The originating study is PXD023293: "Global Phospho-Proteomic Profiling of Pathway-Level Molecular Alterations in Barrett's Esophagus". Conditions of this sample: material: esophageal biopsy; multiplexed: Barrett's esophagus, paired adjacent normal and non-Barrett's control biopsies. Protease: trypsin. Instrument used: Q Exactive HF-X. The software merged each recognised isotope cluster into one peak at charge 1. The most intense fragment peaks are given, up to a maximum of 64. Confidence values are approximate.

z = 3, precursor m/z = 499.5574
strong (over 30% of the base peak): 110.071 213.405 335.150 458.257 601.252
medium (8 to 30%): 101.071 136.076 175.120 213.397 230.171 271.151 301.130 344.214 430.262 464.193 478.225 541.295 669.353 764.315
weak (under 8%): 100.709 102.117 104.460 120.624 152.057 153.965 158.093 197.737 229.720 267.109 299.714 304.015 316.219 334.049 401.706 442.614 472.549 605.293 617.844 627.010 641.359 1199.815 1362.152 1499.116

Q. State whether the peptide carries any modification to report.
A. Yes, it has a TMT 6/10/11-plex tag on the N-terminus, oxidation on M3 and carbamidomethylation on C8.

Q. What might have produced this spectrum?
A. [+229.1629]-NNM[+15.9949]QYHEC[+57.0215]R
Probability: 99%

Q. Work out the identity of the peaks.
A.
175.120 → y1
335.150 → y2
464.193 → y3
601.252 → y4
301.130 → y4^2
764.315 → y5
344.214 → b1
458.257 → b2
605.293 → b3
158.093 → y1-NH3
541.295 → b3-CH4SO
669.353 → b4-CH4SO
316.219 → a1
430.262 → a2
478.225 → parent-CH4SO^3
267.109 → internal-HE
101.071 → immonium Q
110.071 → immonium H
136.076 → immonium Y
230.171 → tag ion

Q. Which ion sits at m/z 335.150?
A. The ion y2 accounts for m/z 335.150: the last 2 residues (CR), charge 1+.

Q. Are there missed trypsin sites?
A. None were missed.